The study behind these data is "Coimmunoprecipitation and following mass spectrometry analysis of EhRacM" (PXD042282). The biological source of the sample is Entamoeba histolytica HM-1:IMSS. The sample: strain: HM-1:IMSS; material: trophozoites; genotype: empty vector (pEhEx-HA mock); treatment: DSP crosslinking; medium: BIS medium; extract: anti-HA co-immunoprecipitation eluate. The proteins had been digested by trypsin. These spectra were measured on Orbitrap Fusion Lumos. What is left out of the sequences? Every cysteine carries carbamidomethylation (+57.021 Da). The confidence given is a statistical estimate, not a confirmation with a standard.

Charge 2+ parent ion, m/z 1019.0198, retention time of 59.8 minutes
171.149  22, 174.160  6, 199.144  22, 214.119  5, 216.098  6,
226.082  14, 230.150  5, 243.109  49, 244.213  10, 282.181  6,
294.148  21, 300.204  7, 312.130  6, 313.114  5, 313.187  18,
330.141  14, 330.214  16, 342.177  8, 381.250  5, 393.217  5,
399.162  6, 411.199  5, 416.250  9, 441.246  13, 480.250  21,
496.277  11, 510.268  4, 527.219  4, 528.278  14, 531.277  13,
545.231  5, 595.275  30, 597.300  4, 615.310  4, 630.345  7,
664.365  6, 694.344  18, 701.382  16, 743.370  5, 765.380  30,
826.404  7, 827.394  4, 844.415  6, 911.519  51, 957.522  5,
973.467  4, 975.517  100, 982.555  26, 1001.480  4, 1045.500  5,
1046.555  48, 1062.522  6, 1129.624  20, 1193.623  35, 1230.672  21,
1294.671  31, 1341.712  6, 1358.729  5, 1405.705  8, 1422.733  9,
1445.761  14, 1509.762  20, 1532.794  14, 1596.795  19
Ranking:
- VVNQSSQTFAPIAVDSVM[+15.9949]K, 99%
Calculated mass: 2036.0248 Da | Source protein: T-complex protein 1 subunit delta (EHI_114120, C4M419) | Taxon: Entamoeba histolytica | Measured neutral mass: 2036.025 Da | Stretches of unproven order: P11-I12, M18-K19
Peak annotations: a2 at 171.149, b2 at 199.144, internal VN at 214.119, internal QS at 216.098, y2-CH4SO at 230.150, internal NQ at 243.109, internal API at 282.181, y2 at 294.148, internal NQS-H2O at 312.130, b3 at 313.187, internal NQS at 330.141, internal VNQ at 342.177, internal PIAV at 381.250, y3 at 393.217, y4-CH4SO at 416.250, b4 at 441.246, y4 at 480.250, internal PIAVD at 496.277, b5-H2O at 510.268, b5 at 528.278, y5-CH4SO at 531.277, y5 at 595.275, b6-H2O at 597.300, b6 at 615.310, y6-CH4SO at 630.345, y6 at 694.344, y7-CH4SO at 701.382, b7 at 743.370, y7 at 765.380, b8-H2O at 826.404, b8-NH3 at 827.394, b8 at 844.415, y9-CH4SO at 911.519, b9-H2O at 973.467, y9 at 975.517, y10-CH4SO at 982.555, b10-NH3 at 1045.500, y10 at 1046.555, b10 at 1062.522, y11-CH4SO at 1129.624, y11 at 1193.623, y12-CH4SO at 1230.672, y12 at 1294.671, y13-CH4SO at 1358.729, y13-NH3 at 1405.705, y13 at 1422.733, y14-CH4SO at 1445.761, y14 at 1509.762, y15-CH4SO at 1532.794, y15 at 1596.795